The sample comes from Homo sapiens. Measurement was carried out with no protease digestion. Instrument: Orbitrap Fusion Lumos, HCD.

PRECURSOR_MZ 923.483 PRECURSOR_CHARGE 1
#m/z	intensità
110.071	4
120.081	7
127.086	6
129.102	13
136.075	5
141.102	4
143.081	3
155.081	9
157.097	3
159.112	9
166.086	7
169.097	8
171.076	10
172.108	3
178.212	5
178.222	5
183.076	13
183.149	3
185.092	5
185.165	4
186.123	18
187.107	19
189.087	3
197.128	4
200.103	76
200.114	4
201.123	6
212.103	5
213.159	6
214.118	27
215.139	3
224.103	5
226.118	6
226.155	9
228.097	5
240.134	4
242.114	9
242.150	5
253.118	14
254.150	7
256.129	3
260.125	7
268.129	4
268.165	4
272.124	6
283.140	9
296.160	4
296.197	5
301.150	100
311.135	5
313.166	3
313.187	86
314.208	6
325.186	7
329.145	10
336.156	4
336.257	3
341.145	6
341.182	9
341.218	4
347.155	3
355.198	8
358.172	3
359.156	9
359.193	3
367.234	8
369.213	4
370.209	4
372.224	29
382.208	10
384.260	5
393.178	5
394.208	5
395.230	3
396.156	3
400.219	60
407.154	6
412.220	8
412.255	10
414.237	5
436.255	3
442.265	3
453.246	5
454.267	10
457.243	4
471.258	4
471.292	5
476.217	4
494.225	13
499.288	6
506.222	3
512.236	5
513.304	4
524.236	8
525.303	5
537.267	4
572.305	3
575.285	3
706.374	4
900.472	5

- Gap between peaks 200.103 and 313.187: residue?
  The interval measures 113.084 and matches leucine or isoleucine (L/I), residue mass 113.084.

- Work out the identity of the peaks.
  120.081 imm. F; 166.086 y1; 172.108 a2; 200.103 b2; 242.114 internal-TGT-H2O; 253.118 y2; 260.125 internal-TGT; 296.197 internal-LVT-H2O; 313.187 b3; 314.208 internal-LVT; 336.156 y3-H2O; 341.218 internal-QLV; 347.155 internal-TGTS; 359.193 internal-VTGT; 384.260 a4; 393.178 y4-H2O; 395.230 b4-NH3; 412.255 b4; 442.265 internal-QLVT; 494.225 y5-H2O; 512.236 y5; 513.304 b5; 706.374 y7-H2O

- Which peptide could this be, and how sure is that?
  AQLVTGTSF, secure, 99%

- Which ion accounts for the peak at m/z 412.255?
  The identity of the m/z 412.255 peak is b4: the first 4 residues (AQLV), charge 1+.

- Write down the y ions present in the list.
  y1, y2 and y5.